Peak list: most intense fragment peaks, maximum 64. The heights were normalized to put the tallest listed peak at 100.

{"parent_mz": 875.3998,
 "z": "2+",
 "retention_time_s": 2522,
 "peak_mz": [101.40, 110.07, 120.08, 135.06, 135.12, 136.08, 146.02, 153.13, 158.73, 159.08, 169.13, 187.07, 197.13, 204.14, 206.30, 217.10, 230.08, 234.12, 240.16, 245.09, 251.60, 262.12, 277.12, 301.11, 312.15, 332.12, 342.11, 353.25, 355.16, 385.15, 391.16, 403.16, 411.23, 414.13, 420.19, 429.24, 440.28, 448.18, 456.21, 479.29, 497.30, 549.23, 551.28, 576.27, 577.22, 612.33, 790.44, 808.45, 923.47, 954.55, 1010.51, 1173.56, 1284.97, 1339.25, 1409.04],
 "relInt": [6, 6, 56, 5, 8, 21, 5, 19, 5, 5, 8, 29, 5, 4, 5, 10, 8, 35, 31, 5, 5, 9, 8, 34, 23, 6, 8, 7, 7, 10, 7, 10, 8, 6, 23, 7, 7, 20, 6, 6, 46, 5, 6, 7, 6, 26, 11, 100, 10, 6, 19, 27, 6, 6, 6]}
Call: ADNFEYSDPVDGSISK[+6.0201] - 99%
Modifications: a heavy SILAC label on K16
Calculated monoisotopic mass: 1748.7837 Da
Precursor error: +0.8 ppm
Explained intensity: 80%
Backbone bonds with an ion: 13 of 15
Protein: Phosphoglucomutase-1 (Pgm1, Q9D0F9)
Protein positions: 471-486
Peak labels: y1 +K[+6.0201] 153.13 | y2 +S 240.16 | y3 +I 353.25 | y4 +S 440.28 | y5 +G 497.30 | y6 +D 612.33 | y8 +PV 808.45 | y9 +D 923.47 | y10 +S 1010.51 | y11 +Y 1173.56 | b2 +AD 187.07 | b3 +N 301.11 | b4 +F 448.18 | b5 +E 577.22 | y1-H2O 135.12 | y5-H2O 479.29 | y8-H2O 790.44 | a2 159.08 | a4 420.19 | a5 549.23 | internal PV-CO 169.13 | internal PV 197.13 | internal DN 230.08 | internal NF-CO 234.12 | internal NF 262.12 | internal FE 277.12 | internal DPV 312.15 | internal NFE 391.16 | internal PVDGS 456.21 | F immonium 120.08 | Y immonium 136.08

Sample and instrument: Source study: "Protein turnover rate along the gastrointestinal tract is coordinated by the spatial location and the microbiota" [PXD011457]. The sample analysed here came from Mus musculus. Sample conditions: treatment: germ-free. Protease used: trypsin. Dissociation method: HCD.